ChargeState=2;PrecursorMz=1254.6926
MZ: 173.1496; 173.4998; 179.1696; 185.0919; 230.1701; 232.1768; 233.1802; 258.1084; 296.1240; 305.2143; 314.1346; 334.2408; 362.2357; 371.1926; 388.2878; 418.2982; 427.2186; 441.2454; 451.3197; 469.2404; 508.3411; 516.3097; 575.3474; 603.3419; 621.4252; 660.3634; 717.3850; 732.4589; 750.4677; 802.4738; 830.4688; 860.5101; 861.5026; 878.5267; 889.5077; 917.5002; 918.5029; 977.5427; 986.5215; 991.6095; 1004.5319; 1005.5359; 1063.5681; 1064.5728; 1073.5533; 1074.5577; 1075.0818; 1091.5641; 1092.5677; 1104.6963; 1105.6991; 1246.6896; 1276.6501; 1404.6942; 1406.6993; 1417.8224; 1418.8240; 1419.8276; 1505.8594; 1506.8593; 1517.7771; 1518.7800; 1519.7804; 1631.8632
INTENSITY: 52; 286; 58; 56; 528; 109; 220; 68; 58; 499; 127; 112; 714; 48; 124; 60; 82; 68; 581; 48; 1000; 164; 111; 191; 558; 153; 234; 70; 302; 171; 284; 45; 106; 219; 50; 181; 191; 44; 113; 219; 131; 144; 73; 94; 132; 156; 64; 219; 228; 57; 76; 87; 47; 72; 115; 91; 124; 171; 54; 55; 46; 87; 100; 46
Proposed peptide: (tmtpro)-GPGSGGLSSSPSEILQELGK(tmtpro) (99%)
Molecular formula: C96[13C]14H184N24[15N]4O37; Calculated monoisotopic mass: 2507.3728 Da; Mass error: -0.9 ppm; Explained intensity: 80%; Cleavages seen: 16 of 19; From protein: Glutaminase kidney isoform, mitochondrial (Gls, P13264); Stretches of unproven order: P2-G3, P11-E13
Identified fragments: 185.0919 is int. SP, 258.1084 is int. QE, 296.1240 is int. PSE-H2O, 305.2143 is cleaved tag, 314.1346 is int. PSE, 334.2408 is a1, 362.2357 is b1, 371.1926 is int. LQE, 427.2186 is int. PSEI, 451.3197 is y1, 469.2404 is int. PGSGGL, 508.3411 is y2, 516.3097 is b3, 575.3474 is a4, 603.3419 is b4, 621.4252 is y3, 660.3634 is b5, 717.3850 is b6, 732.4589 is y4-H2O, 750.4677 is y4, 802.4738 is a7, 830.4688 is b7, 860.5101 is y5-H2O, 861.5026 is y5-NH3, 878.5267 is y5, 889.5077 is a8, 917.5002 is b8, 918.5029 is b8 13C, 986.5215 is b9-H2O, 991.6095 is y6, 1004.5319 is b9, 1005.5359 is b9 13C, 1063.5681 is a10, 1064.5728 is a10 13C, 1073.5533 is b10-H2O, 1074.5577 is b10-H2O 13C, 1091.5641 is b10, 1092.5677 is b10 13C, 1104.6963 is y7, 1105.6991 is y7 13C, 1404.6942 is b13, 1417.8224 is y10, 1418.8240 is y10 13C, 1419.8276 is y10 13C2, 1517.7771 is b14

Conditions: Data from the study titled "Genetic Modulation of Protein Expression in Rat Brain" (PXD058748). Sample organism: Rattus norvegicus. Conditions of this sample: material: whole brain. Cleaved with trypsin. Note that the data were acquired on Orbitrap Fusion with HCD fragmentation.